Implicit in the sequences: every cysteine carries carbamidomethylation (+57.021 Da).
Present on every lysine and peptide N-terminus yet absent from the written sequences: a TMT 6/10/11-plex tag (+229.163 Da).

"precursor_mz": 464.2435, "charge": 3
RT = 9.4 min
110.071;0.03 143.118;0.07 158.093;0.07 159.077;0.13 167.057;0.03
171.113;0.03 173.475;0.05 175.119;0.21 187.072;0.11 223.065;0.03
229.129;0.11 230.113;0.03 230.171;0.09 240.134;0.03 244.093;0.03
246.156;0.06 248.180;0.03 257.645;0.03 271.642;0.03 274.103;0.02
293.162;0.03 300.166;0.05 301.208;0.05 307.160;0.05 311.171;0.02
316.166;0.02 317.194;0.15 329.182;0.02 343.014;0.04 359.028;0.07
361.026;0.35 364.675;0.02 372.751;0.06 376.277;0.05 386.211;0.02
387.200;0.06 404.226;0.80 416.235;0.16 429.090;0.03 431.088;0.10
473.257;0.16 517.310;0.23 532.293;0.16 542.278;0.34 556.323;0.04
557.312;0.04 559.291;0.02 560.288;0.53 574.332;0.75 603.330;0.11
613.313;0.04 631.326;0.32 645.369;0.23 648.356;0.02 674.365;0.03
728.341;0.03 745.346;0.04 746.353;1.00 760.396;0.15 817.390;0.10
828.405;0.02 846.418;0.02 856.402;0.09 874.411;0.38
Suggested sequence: ADGSADAGLSAAR
Estimated confidence: 0.99
PTMs: only the fixed ones | Calculated monoisotopic mass: 1389.7051 Da | Precursor error: +2.6 ppm | Share of listed intensity explained: 85% | Backbone bonds with an ion: 12 of 12 | Order taken from the database: none
Matched peaks:
b6	746.353
y4	404.226
y6	574.332
b4	560.288
b8	874.411
b4-H2O	542.278
b5	631.326
y7	645.369
y5	517.310
y1	175.119
b3	473.257
b2	416.235
a4	532.293
y3	317.194
y8	760.396
int(SA)	159.077
y2-NH3	229.129
int(AD)	187.072
a5	603.330
b7	817.390
b8-H2O	856.402
intact tag	230.171
int(GL-CO)	143.118
y1-NH3	158.093
y2	246.156
y4-NH3	387.200
b1	301.208
y3-NH3	300.166
b5-H2O	613.313
y6-H2O	556.323
b6-H2O	728.341
int(GL)	171.113
int(SAA)	230.113
int(DAG)	244.093
a8	846.418
int(SAD)	274.103
y4-H2O	386.211
int(AGLS)	329.182

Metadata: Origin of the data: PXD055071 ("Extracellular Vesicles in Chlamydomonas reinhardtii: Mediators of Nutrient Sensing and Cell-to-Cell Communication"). Taxon: Chlamydomonas reinhardtii. Conditions of this sample: material: extracellular vesicles from culture medium. For digestion, trypsin was used. MS2 spectra: HCD, acquired on Orbitrap Fusion.